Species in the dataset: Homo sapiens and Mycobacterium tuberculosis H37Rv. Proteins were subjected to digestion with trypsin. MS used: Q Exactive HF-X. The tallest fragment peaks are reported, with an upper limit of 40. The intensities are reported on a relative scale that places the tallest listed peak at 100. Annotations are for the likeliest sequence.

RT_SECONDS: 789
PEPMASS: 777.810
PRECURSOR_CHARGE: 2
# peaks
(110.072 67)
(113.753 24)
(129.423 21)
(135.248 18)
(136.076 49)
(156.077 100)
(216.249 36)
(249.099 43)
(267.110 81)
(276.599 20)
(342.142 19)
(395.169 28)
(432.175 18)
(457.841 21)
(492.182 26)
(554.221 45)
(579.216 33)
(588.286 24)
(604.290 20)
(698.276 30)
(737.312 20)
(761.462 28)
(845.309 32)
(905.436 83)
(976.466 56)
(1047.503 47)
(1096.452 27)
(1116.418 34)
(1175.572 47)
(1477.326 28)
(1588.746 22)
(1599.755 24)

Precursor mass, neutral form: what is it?
Evaluating 2 × (m/z − 1.00728) gives 1553.605 Da.

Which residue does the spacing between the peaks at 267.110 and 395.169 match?
The spacing of 128.059 matches glutamine (Q), whose residue mass is 128.059.

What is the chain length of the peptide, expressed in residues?
Peptide length = 14 residues.

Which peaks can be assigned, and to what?
156.077 [y1 +H] | 342.142 [y3 +GE] | 554.221 [y5 +PD] | 698.276 [y7 +GS] | 845.309 [y8 +M[+15.9949]] | 267.110 [b2 +EH] | 395.169 [b3 +Q] | 1096.452 [y11-CH4SO] | 249.099 [b2-H2O] | 492.182 [b4-H2O] | 579.216 [b5-H2O] | 110.072 [imm H]

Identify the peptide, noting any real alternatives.
EHQDSIM[+15.9949]GSPDGEH
Probability correct: 99%

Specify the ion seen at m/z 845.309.
At m/z 845.309: y8, corresponding to the last 8 residues (MGSPDGEH), charge 1+.